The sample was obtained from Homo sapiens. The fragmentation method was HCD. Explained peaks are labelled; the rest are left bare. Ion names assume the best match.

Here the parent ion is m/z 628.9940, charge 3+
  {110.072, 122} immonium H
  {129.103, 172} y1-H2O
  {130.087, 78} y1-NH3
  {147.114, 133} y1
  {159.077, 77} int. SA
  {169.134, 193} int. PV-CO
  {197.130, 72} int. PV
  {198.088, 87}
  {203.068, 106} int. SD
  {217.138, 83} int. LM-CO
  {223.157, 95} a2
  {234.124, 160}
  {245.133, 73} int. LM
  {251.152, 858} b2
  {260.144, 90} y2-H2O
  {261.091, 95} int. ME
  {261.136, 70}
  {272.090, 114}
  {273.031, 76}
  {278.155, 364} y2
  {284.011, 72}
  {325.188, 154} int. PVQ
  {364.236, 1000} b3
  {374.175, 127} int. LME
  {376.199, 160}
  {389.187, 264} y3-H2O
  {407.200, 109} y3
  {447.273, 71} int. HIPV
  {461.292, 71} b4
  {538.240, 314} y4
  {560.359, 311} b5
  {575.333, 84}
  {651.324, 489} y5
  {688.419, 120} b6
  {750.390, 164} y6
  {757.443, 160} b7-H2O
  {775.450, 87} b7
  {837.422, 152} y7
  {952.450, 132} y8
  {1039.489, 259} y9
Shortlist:
* LHIPVQSASDSVLMEMK	99%
Mods: none; Calculated monoisotopic mass: 1883.9485 Da; Explained intensity: 89%; Protein match: Threonylcarbamoyladenosine tRNA methylthiotransferase (CDKAL1, Q5VV42); Protein positions: 318-334; Precursor neutral mass: 1883.960 Da